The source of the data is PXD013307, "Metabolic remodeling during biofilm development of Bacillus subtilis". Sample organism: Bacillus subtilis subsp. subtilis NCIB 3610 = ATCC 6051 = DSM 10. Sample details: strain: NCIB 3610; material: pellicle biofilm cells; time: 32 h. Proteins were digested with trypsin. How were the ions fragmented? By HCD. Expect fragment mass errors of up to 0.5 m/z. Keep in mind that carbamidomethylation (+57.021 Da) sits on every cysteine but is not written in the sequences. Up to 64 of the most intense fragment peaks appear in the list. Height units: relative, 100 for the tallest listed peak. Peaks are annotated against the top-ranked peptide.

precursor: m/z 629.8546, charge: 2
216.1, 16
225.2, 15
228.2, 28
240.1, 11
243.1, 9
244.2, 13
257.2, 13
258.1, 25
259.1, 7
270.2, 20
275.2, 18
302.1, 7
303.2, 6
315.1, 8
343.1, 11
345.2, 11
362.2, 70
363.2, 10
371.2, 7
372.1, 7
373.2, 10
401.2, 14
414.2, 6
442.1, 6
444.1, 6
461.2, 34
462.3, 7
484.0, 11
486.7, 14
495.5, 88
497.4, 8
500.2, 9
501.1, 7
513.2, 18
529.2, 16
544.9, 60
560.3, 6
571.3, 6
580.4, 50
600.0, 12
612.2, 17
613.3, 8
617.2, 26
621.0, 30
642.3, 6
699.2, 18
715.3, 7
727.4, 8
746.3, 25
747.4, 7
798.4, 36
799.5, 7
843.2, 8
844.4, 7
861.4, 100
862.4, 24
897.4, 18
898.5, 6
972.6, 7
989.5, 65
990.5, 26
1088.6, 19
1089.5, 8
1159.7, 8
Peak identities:
257.2	y2-H2O
258.1	y2-NH3
270.2	b3
275.2	y2
362.2	y3
363.2	y3 isotope
444.1	y4-NH3
461.2	y4
462.3	y4 isotope
495.5	y9++
513.2	b5
544.9	y10++
560.3	y5
580.4	y11++
617.2	y6
621.0	prec-H2O++
642.3	b6
699.2	b7
746.3	y7
747.4	y7 isotope
798.4	b8
799.5	b8 isotope
861.4	y8
862.4	y8 isotope
897.4	b9
898.5	b9 isotope
972.6	y9-NH3
989.5	y9
990.5	y9 isotope
1088.6	y10
1089.5	y10 isotope
1159.7	y11
Proposed peptide: VAVKDEGVVSQK
Estimated confidence: 99%
Competing matches: n/a
Share of listed intensity explained: 72% | Backbone bonds with an ion: 10 of 11 | Order not shown by the fragments: Q11-K12